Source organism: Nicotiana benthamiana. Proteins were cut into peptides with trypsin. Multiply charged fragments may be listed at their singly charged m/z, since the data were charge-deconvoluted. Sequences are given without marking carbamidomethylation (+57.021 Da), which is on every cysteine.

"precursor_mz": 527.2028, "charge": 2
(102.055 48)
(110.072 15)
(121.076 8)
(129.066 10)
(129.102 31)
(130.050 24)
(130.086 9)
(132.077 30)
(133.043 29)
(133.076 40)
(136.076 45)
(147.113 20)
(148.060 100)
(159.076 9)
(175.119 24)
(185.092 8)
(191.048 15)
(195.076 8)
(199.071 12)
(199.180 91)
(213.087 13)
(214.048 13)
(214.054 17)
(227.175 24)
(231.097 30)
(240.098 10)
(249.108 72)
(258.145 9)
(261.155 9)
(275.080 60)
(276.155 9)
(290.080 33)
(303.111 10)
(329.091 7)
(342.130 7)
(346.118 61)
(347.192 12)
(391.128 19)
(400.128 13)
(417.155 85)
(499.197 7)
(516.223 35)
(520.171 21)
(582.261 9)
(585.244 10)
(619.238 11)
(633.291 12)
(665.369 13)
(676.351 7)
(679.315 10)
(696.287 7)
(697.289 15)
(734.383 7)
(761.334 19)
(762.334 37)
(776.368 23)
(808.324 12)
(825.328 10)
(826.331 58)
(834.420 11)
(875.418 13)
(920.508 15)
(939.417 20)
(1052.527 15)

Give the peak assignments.
102.055: imm E
130.050: y1-H2O
133.043: imm C(cam)
148.060: y1
231.097: y2-H2O
249.108: y2
275.080: b2
303.111: int(CAA)
329.091: b3-NH3
346.118: b3
391.128: int(CET)
400.128: b4-NH3
417.155: b4
499.197: b5-NH3
516.223: b5
520.171: y4-H2O
619.238: y5-H2O

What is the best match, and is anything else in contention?
NCAAVCETE
Reliability: 99%

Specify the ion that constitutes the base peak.
That peak, m/z 148.060, is y1: the last residue (E), charge 1+.

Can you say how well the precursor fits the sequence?
Calculated m/z 527.2024 implies an error of +0.7 ppm.

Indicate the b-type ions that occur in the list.
b2, b3, b4 and b5.

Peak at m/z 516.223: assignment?
That peak, m/z 516.223, is b5: the first 5 residues (NCAAV), charge 1+.